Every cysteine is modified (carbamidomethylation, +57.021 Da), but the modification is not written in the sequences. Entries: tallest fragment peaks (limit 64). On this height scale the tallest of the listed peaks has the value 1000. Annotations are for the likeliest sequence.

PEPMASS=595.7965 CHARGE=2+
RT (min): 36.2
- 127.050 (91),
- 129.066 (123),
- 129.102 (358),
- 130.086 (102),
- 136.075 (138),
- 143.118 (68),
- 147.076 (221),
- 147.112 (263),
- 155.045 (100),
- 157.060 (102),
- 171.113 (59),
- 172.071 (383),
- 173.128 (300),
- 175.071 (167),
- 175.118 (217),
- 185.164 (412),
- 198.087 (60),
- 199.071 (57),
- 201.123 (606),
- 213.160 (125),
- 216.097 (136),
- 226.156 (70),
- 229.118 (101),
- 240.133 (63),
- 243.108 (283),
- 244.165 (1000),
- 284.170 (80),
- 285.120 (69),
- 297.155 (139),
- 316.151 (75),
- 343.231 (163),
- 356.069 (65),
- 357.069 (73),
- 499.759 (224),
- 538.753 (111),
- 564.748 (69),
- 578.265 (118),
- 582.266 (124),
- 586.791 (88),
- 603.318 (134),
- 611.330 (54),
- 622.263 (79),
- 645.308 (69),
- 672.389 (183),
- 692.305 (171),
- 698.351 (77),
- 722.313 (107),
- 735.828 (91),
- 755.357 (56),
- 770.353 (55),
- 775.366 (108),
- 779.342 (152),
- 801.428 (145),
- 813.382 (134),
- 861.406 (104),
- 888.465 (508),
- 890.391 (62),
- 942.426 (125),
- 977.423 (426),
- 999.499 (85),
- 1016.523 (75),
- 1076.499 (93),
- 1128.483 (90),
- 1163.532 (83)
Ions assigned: 147.112: y1; 244.165: y2; 343.231: y3; 672.389: y6; 801.428: y7; 888.465: y8; 1016.523: y9; 175.071: b2; 129.102: y1-18; 130.086: y1-17; 226.156: y2-18; 999.499: y9-17; 499.759: y9-18^2+; 157.060: b2-18; 285.120: b3-18; 147.076: a2; 586.791: prec-18^2+
Potential peptides: {"SSQSESEIVPK": "very strong, 99%"}
Mods: none; Elemental formula: C49H83N13O21; Theoretical neutral mass: 1189.5826 Da; Intensity explained: 37%; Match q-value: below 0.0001; From protein: HBS1-like protein (Hbs1l, A0A8C2N341); Location: 147-157

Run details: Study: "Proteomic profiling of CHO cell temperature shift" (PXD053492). Origin (species): Cricetulus griseus. Sample conditions: strain: CHO-K1 (monoclonal antibody producing); material: cells; medium: SFM-II; treatment: temperature shift to 31 °C. Protein cleavage by trypsin. How were the spectra acquired? On Orbitrap Eclipse, using HCD.